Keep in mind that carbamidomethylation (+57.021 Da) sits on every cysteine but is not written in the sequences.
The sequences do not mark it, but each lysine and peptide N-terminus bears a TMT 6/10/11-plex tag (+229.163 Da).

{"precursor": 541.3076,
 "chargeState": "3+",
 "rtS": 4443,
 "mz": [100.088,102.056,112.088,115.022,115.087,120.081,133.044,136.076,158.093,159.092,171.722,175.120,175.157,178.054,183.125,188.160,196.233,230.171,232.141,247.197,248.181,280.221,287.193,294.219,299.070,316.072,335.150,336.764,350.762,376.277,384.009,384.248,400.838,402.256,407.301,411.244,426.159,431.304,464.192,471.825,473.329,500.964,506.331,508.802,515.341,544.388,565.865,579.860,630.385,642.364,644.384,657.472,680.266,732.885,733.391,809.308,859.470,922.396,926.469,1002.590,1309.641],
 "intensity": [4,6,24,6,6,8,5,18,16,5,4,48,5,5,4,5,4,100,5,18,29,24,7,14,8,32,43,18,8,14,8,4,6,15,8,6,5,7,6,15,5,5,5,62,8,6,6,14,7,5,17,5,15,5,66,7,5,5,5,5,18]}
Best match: KLLESEECR
Posterior probability: 99%
Chemical formula: C63[13C]8H122N16[15N]2O22S; Calculated monoisotopic mass: 1620.8911 Da; Backbone bonds with an ion: 8 of 8; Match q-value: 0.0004; From protein: Keratin, type II cytoskeletal 71 (Krt71, Q9R0H5); Location: 435-443; Organism: Mus musculus
Assigned peaks:
| m/z | ion |
|---|---|
| 230.171 | intact tag |
| 175.120 | y1 |
| 335.150 | y2 |
| 112.088 | immonium R-NH3 |
| 644.384 | b7++ |
| 158.093 | y1-NH3 |
| 680.266 | y5 |
| 471.825 | b4++ |
| 294.219 | b1++ |
| 579.860 | b6++ |
| 407.301 | b3++ |
| 350.762 | b2++ |
| 515.341 | b5++ |
| 809.308 | y6 |
| 102.056 | immonium E |
| 464.192 | y3 |
| 506.331 | b5-H2O++ |
| 922.396 | y7 |
| 133.044 | immonium C(cam) |

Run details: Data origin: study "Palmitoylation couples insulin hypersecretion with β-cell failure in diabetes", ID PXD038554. The biological material was derived from Mus musculus. Conditions of this sample: material: pancreatic islets; extract: acyl-RAC palmitoylated protein enrichment. Proteins were subjected to digestion with trypsin. What were the spectra measured on? Q Exactive HF.